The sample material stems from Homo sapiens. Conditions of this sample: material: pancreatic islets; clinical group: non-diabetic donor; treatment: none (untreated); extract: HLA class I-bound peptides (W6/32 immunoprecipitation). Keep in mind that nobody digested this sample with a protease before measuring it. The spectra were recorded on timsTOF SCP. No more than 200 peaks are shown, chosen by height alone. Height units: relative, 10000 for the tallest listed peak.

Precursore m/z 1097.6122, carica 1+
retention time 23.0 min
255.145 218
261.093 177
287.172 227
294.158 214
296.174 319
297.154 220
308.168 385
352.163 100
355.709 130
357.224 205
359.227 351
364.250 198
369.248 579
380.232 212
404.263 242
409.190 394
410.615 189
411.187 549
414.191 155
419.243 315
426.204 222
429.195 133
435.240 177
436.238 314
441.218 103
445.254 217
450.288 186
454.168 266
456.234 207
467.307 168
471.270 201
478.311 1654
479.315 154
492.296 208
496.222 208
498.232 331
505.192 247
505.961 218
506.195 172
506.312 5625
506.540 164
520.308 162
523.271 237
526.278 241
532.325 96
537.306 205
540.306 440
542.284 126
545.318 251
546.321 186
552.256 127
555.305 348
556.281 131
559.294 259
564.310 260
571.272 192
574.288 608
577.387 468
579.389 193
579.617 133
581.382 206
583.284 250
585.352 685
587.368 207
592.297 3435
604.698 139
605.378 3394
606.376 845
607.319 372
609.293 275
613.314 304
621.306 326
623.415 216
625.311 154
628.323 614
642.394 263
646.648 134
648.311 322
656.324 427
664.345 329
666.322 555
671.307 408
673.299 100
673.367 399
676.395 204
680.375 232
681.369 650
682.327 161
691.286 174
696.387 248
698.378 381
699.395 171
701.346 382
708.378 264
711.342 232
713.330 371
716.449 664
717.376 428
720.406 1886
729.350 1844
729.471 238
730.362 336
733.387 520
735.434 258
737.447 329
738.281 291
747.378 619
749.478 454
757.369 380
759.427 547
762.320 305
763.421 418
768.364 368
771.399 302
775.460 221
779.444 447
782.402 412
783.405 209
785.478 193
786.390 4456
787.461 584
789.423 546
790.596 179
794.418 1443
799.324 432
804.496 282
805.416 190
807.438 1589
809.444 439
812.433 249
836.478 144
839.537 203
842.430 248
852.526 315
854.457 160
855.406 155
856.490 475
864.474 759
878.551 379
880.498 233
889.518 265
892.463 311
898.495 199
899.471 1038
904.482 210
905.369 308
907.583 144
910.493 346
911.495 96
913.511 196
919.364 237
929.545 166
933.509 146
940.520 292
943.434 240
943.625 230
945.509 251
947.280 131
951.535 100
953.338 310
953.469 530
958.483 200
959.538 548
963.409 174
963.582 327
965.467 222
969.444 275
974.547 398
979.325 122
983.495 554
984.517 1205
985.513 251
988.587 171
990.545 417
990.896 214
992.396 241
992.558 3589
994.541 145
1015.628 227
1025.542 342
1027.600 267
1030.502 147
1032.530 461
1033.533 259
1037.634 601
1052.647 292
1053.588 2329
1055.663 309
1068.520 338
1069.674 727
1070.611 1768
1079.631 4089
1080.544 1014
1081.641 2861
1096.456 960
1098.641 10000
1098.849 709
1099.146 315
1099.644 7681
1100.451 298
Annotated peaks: 592.297: y6, 729.350: y7 +H, 786.390: y8 +G, 899.471: y9 +I, 369.248: b4, 506.312: b5 +H, 605.378: b6 +V, 720.406: b7 +D, 807.438: b8 +S, 864.474: b9 +G, 992.558: b10 +K, 574.288: y6-H2O, 711.342: y7-H2O, 768.364: y8-H2O, 587.368: b6-H2O, 789.423: b8-H2O, 974.547: b10-H2O, 478.311: a5, 577.387: a6, 779.444: a8, 836.478: a9, 294.158: internal-GHV, 308.168: internal-IGH, 352.163: internal-HVD, 409.190: internal-GHVD, 479.315: a5 M+1, 606.376: b6 M+1, 730.362: y7 M+1
Candidate: VVIGHVDSGKS, probability 0.99
Modified residues: none
Backbone bonds with an ion: 9 of 10
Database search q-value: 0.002
Measured neutral mass: 1096.605 Da